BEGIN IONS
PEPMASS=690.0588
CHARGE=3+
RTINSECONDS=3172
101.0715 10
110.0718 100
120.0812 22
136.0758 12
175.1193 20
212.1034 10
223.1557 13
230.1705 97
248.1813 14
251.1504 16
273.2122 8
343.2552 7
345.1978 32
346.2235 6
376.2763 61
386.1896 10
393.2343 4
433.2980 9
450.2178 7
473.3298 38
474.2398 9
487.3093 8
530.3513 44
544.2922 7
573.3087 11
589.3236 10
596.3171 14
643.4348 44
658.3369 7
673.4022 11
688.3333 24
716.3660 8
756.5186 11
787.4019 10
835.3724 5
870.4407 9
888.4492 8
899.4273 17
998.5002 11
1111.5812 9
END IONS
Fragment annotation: y1 376.2763 | y2 473.3298 | y3 530.3513 | y4 643.4348 | y5 756.5186 | b1 345.1978 | b2 474.2398 | b3 573.3087 | b4 688.3333 | b5 835.3724 | b6-CH4SO 899.4273 | b7-CH4SO 998.5002 | b8-CH4SO 1111.5812 | internal LH-CO 223.1557 | internal LH 251.1504 | immonium Q 101.0715 | immonium H 110.0718 | cleaved tag 230.1705
Peptide candidates:
  [+229.1629]-N[+0.9840]EVDM[+15.9949]QVLHLLGPK[+229.1629] | secure
Modified residues: a TMT 6/10/11-plex tag on the N-terminus, deamidation on N1, oxidation on M5 and a TMT 6/10/11-plex tag on K14
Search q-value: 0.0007
Protein match: Glutamine--tRNA ligase (Qars1, Q8BML9)
Position in protein: 167-180
Precursor neutral mass: 2067.155 Da
Residues whose order the peaks leave open: Q6-H9

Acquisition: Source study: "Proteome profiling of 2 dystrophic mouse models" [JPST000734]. Organism: Mus musculus. Recorded for this sample: strain: C57BL/6 background; material: tibialis anterior muscle; health: mixed: healthy and Duchenne muscular dystrophy models; multiplexed genotypes: wild type, mdx, mdx52 (3 mice each); fraction: IEF fraction 42. The enzyme used for digestion was trypsin. Run on Q Exactive, fragmented with HCD.